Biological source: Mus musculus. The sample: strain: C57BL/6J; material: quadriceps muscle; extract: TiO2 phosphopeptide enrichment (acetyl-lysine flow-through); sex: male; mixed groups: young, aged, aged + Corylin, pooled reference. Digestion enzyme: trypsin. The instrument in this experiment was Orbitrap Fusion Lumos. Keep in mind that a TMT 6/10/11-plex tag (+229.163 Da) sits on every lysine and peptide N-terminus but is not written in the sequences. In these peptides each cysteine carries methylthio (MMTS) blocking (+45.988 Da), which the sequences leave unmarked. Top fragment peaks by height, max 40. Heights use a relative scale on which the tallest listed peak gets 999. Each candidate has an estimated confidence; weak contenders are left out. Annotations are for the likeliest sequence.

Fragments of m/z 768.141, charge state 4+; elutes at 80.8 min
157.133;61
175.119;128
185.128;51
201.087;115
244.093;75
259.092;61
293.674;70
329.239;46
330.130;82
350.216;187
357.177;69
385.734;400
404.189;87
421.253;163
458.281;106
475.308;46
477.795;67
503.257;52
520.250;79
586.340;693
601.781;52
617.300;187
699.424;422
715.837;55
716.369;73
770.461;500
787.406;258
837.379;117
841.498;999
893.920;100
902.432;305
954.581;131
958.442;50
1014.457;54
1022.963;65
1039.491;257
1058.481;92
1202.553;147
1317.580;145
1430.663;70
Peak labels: 841.498 [b6] | 586.340 [b3] | 770.461 [b5] | 699.424 [b4] | 902.432 [y8] | 787.406 [y7] | 1039.491 [y9] | 617.300 [y5] | 1202.553 [y10] | 1317.580 [y11] | 954.581 [b7] | 175.119 [y1] | 837.379 [y14^2] | 201.087 [internal AQ(+0.98)] | 458.281 [b2] | 893.920 [y15^2] | 1058.481 [y18^2] | 404.189 [y3] | 330.130 [internal AQ(+0.98)E] | 520.250 [y9^2] | 244.093 [internal NE] | 716.369 [y6] | 1430.663 [y12] | 357.177 [internal ELN] | 1022.963 [y17^2] | 157.133 [internal IA-CO] | 259.092 [internal Q(+0.98)E] | 715.837 [y12^2] | 1014.457 [y17-NH3^2] | 601.781 [y10^2] | 503.257 [y4] | 185.128 [internal IA] | 958.442 [y16^2] | 329.239 [b1]
Possible identities:
#1 VEQIAAIAQ(+0.98)ELNELDYHDAVNVNDR [more likely than not]
#2 VEQIAAIAQELNELDYHDAVNVNDR at M+1 [less likely]
The 1 Da shift has two readings: isotope or deamidation.
Protein: Alpha-actinin-2 (Actn2, Q9JI91); Protein's organism: Mus musculus; Observed mass: 3068.535 Da